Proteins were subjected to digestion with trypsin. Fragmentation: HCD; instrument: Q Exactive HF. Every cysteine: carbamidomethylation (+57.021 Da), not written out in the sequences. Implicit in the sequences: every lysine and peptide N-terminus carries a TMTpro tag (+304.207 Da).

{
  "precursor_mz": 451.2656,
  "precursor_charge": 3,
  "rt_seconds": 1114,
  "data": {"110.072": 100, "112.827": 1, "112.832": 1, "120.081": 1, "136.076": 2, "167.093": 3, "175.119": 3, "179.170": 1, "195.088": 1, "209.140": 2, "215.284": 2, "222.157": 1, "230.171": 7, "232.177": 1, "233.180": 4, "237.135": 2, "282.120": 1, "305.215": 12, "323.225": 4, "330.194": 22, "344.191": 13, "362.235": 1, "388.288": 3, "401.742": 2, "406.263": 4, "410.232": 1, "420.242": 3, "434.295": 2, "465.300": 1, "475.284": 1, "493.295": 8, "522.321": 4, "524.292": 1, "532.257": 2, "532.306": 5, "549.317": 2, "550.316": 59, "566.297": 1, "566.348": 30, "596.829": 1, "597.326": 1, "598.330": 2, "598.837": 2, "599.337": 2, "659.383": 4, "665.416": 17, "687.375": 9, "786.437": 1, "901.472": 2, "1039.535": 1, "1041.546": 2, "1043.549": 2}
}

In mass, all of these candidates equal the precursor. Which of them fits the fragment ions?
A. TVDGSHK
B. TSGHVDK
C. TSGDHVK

Answer: B, TSGHVDK. Matches among the b and y ions: 2 for A, 10 for B and 5 for C.

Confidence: 99%
Peak identities:
- 110.072: imm H
- 167.093: int(GH-CO)
- 195.088: int(GH)
- 209.140: int(HV-CO)
- 237.135: int(HV)
- 282.120: int(SGH)
- 305.215: cleaved tag
- 344.191: b4++
- 401.742: y4++
- 406.263: b1
- 434.295: y1-NH3
- 465.300: a2
- 475.284: b2-H2O
- 493.295: b2
- 522.321: a3
- 532.306: b3-H2O
- 549.317: y2-NH3
- 550.316: b3
- 566.348: y2
- 659.383: a4
- 665.416: y3
- 687.375: b4
- 786.437: b5
- 901.472: b6